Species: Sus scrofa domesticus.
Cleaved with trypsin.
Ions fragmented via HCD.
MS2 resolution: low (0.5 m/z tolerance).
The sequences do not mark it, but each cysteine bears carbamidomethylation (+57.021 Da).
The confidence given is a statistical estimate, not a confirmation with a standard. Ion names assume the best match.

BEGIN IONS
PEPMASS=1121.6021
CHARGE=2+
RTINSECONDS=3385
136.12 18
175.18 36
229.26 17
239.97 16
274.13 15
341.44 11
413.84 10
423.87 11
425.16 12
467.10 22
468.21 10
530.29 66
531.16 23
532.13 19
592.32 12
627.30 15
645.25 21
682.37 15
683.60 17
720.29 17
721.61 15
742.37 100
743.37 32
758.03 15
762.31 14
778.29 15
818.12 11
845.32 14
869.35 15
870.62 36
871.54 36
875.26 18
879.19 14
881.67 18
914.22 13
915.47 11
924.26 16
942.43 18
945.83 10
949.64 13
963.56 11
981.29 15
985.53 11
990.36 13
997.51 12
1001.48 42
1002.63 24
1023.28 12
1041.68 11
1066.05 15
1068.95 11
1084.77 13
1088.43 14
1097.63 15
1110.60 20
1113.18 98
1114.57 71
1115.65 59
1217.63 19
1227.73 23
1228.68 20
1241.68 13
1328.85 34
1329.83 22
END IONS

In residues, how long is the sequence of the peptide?
18 residues.

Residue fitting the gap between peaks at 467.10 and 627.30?
A gap of 160.20 fits cysteine (C) with carbamidomethylation, residue mass 160.03.

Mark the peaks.
- y_1 +R, 175.18
- y_2 +V, 274.13
- y_4 +QK, 530.29
- y_5 +D, 645.25
- y_6 +P, 742.37
- y_7 +K, 870.62
- y_8 +M, 1001.48
- y_9 +L, 1114.57
- y_10 +I, 1227.73
- y_11 +T, 1328.85
- y_12^2 +W, 758.03
- y_17^2, 1066.05
- b_2 +(pyro)-QK, 239.97
- b_4 +NL, 467.10
- b_5 +C, 627.30
- b_7 +TW, 914.22
- b_10 +TIL, 1241.68
- y_9-NH3, 1097.63
- b_8-H2O, 997.51
- b_9-H2O, 1110.60
- y_4 iso1, 531.16
- y_6 iso1, 743.37
- y_8 iso1, 1002.63
- y_9 iso1, 1115.65
- y_10 iso1, 1228.68
- y_11 iso1, 1329.83

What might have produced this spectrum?
(pyro)-QKNLCTWTILMKPDQKVR
Confidence: 99%
Alternative assignments: n/a